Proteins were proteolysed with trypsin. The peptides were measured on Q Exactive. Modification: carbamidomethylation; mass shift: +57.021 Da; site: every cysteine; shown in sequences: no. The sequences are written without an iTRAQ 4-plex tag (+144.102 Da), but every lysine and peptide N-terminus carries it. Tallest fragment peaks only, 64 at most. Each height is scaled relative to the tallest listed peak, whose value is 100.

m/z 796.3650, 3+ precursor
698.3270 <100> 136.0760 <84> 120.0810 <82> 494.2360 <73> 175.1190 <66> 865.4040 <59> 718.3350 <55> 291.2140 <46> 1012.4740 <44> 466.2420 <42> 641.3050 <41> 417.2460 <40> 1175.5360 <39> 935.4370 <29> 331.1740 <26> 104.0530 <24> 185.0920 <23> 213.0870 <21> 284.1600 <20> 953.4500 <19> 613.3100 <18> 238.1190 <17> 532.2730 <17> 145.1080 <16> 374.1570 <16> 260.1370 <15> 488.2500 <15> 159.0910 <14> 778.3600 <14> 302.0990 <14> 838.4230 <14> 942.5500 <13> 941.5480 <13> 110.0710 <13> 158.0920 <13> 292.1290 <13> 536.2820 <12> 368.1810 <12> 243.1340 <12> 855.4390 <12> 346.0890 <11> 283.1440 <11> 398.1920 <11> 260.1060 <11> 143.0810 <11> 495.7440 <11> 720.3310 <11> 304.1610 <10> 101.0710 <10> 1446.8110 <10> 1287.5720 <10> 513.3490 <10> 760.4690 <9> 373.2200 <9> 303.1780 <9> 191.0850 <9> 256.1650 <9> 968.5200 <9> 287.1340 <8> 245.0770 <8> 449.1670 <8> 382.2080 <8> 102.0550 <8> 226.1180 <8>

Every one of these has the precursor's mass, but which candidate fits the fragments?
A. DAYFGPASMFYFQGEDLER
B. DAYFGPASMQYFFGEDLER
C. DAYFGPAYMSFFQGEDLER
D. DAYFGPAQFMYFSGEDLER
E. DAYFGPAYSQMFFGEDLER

B, sequence DAYFGPASMQYFFGEDLER.

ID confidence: almost certain
Ions assigned:
y1 175.1190
y2 304.1610
y3 417.2460
y4 532.2730
y6 718.3350
y7 865.4040
y8 1012.4740
y9 1175.5360
b1 260.1370
b2 331.1740
b3 494.2360
b4 641.3050
b5 698.3270
b8 953.4500
y1-NH3 158.0920
y2-NH3 287.1340
b8-H2O 935.4370
a2 303.1780
a3 466.2420
a4 613.3100
internal-GPA 226.1180
internal-LE 243.1340
internal-ED 245.0770
internal-MQ 260.1060
internal-QY 292.1290
internal-GED 302.0990
internal-FGED 449.1670
immonium Q 101.0710
immonium E 102.0550
immonium M 104.0530
immonium F 120.0810
immonium Y 136.0760
tag ion 145.1080